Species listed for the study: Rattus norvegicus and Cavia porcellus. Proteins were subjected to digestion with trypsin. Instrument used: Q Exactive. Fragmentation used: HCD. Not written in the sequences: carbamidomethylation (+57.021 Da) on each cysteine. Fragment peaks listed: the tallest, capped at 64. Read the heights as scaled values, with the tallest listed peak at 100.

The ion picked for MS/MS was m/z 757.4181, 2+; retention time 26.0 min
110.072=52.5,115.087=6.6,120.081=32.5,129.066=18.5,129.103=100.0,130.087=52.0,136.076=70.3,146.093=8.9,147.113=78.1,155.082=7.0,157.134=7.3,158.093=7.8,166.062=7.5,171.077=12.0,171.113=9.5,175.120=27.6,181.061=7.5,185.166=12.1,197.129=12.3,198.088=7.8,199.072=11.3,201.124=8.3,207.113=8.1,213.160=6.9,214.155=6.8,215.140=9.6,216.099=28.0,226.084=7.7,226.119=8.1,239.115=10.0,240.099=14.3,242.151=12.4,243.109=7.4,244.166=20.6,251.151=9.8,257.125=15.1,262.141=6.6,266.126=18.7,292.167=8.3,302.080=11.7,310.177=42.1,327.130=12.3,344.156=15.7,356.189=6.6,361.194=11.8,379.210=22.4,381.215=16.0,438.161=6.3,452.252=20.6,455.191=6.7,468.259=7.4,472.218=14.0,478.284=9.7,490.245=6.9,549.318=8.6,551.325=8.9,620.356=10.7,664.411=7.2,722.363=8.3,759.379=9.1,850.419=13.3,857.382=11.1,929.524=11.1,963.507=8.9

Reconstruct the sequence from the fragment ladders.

The uncharged mass of the precursor at m/z 757.4181 (2+) is 1512.822 Da.

y-ion series, C-terminus onward, starting at 19.018 (water plus a proton):
y1 147.113: +128.095 = K
y2 310.177: +163.064 = Y
y3 381.215: +71.038 = A
y4 452.252: +71.037 = A
y5 551.325: +99.073 = V
y6 664.411: +113.086 = L/I
y8 929.524: +265.113 = a mass that would fit H + Q
Last y -> MH+ (whole peptide): 584.30 = a gap, not read here

b series, read from the N-terminus, beginning at a proton (1.007):
b2 216.099: +215.092 = a mass that would fit N + T, or Q + S
b3 344.156: +128.057 = Q
b4 472.218: +128.062 = Q
b6 722.363: +250.145 = a mass that would fit H + L/I
b7 850.419: +128.056 = Q
b8 963.507: +113.088 = L/I

Given the precursor mass, the b ion at 472.218 and the y ion at 929.524 break bonds that are 113.09 apart: L/I
Given the precursor mass, the b ion at 722.363 and the y ion at 929.524 break bonds that are 137.05 apart: H

Partial sequence: [215.092]QQLHQLVAAYK. L = Leu or Ile.

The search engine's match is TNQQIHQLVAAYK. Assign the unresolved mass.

Gap 215.092 -> TN (215.091)
Peptide mass: 1512.805 Da (calculated).

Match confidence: confident
Assigned peaks: 110.072 [immonium H] | 129.103 [y1-H2O+] | 130.087 [y1-NH3+] | 136.076 [immonium Y] | 147.113 [y1+] | 171.113 [internal VA] | 185.166 [internal LV-CO] | 198.088 [b2-H2O+] | 199.072 [b2-NH3+] | 213.160 [internal LV] | 214.155 [internal QI-CO] | 216.099 [b2+] | 242.151 [internal QI] | 243.109 [internal NQ] | 251.151 [internal IH] | 257.125 [internal QQ] | 266.126 [internal HQ] | 292.167 [y2-H2O+] | 310.177 [y2+] | 327.130 [b3-NH3+] | 344.156 [b3+] | 379.210 [internal QIH] | 381.215 [y3+] | 452.252 [y4+] | 455.191 [b4-NH3+] | 472.218 [b4+] | 551.325 [y5+] | 664.411 [y6+] | 722.363 [b6+] | 850.419 [b7+] | 929.524 [y8+] | 963.507 [b8+]